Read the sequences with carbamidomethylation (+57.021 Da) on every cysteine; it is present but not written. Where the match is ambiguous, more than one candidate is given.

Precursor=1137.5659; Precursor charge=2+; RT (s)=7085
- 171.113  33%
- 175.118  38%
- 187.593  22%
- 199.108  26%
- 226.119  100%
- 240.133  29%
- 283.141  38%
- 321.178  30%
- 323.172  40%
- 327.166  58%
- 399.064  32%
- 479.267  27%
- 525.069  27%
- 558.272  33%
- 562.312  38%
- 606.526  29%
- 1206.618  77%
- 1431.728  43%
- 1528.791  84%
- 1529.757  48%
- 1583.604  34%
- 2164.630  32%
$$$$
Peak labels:
m/z 321.178: y3
m/z 1206.618: y14
m/z 1431.728: y17
m/z 1528.791: y18
m/z 199.108: b2
m/z 327.166: b3
m/z 171.113: a2
m/z 226.119: internal PQ
m/z 283.141: internal GAPG
m/z 323.172: internal PPGA
m/z 558.272: internal PQFGGA
Putative IDs:
1) TPQFGGASPPGAPGGAAGFSGLASSK, probability 90%
Modifications: none
Chemical formula: C100H152N28O33
Share of listed intensity explained: 61%
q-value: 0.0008
From protein: Uncharacterized protein (CHLRE_01g009850v5, A0A2K3E5B7)
Position in protein: 1087-1112
Observed mass: 2273.117 Da
Residues the ladder does not order: T1-P2, F4-S8, P10-A12, P13-A23, S24-K26

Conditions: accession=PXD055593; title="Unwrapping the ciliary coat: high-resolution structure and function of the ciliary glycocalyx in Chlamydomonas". The biological material was derived from Chlamydomonas reinhardtii. The sample: strain: M32; genotype: wild type; material: isolated cilia. The digest was prepared with trypsin. For these measurements the instrument was Q Exactive HF and fragmentation was done by HCD.